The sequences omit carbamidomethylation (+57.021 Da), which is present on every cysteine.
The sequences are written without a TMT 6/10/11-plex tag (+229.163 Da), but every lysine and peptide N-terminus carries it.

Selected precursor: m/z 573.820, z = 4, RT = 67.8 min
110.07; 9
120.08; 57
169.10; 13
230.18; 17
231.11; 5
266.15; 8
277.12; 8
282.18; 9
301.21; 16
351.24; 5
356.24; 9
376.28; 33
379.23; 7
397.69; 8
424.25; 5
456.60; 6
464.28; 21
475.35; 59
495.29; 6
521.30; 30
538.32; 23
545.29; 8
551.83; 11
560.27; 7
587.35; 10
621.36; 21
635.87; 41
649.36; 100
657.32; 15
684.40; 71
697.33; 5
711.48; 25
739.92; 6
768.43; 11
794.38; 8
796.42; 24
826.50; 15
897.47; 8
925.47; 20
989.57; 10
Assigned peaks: 376.28 [y1 +K] | 475.35 [y2 +V] | 711.48 [y4 +HV] | 356.24 [y4 2+] | 826.50 [y5 +D] | 989.57 [y6 +Y] | 495.29 [y6 2+] | 551.83 [y7 2+ +L] | 587.35 [y8 2+ +A] | 635.87 [y9 2+ +P] | 424.25 [y9 3+] | 684.40 [y10 2+ +P] | 456.60 [y10 3+] | 301.21 [b1 +A] | 464.28 [b2 +Y] | 521.30 [b3 +G] | 649.36 [b4 +Q] | 796.42 [b5 +F] | 925.47 [b6 +E] | 739.92 [y11-H2O 2+] | 621.36 [a4] | 768.43 [a5] | 897.47 [a6] | 169.10 [internal-PA] | 266.15 [internal-PPA] | 277.12 [internal-FE] | 282.18 [internal-PAL] | 379.23 [internal-PPAL] | 560.27 [internal-PALYD] | 657.32 [internal-PPALYD] | 110.07 [imm H] | 120.08 [imm F]
Possible sequences:
#1 AYGQFEPPALYDHVVK: 99%
Modifications: only the fixed ones | Elemental formula: C103[13C]8H164N22[15N]2O28 | Intensity explained: 90% | Source protein: Ribonucleoside-diphosphate reductase 1 subunit alpha (nrdA, P00452) | Protein positions: 93-108 | Taxon: Escherichia coli | Order taken from the database: H13-V14

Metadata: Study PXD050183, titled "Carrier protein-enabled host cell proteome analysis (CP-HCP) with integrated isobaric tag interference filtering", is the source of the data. The sample was taken from Escherichia coli. The sample: strain: DH5-alpha; material: cell lysate digest; medium: LB broth. Peptides were produced with trypsin as the protease. Tandem mass spectra were obtained on Orbitrap Fusion by means of HCD fragmentation.